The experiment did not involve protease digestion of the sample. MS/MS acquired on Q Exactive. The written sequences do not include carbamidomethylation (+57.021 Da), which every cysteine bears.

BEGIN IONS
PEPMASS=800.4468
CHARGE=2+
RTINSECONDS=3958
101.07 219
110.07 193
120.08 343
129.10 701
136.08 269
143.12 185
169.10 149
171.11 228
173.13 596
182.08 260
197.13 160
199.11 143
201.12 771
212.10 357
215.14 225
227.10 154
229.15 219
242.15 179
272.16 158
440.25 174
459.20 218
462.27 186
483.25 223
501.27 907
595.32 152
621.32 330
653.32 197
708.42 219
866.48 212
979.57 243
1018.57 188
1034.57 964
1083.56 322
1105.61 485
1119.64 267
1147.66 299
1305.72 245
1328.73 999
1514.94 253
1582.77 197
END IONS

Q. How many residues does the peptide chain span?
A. Residues: 15.

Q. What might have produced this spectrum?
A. TVAPNVQRIPTAGIY - near certain

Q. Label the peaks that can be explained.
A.
101.07 → Q immonium
136.08 → Y immonium
143.12 → internal VA-CO
169.10 → internal AP
171.11 → internal VA
173.13 → a2
182.08 → y1
199.11 → internal PT
201.12 → b2
212.10 → internal PN
242.15 → internal AGI
272.16 → b3
440.25 → internal PTAGI
483.25 → b5
621.32 → y6
708.42 → internal PNVQRI
866.48 → b8
979.57 → b9
1018.57 → y9
1305.72 → b13
1328.73 → y12

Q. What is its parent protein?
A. RNA-binding protein 47 (Rbm47, Q91WT8), residues 523 to 537.

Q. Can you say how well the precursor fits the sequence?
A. The m/z calculates to 800.4463, so the error is +0.6 ppm.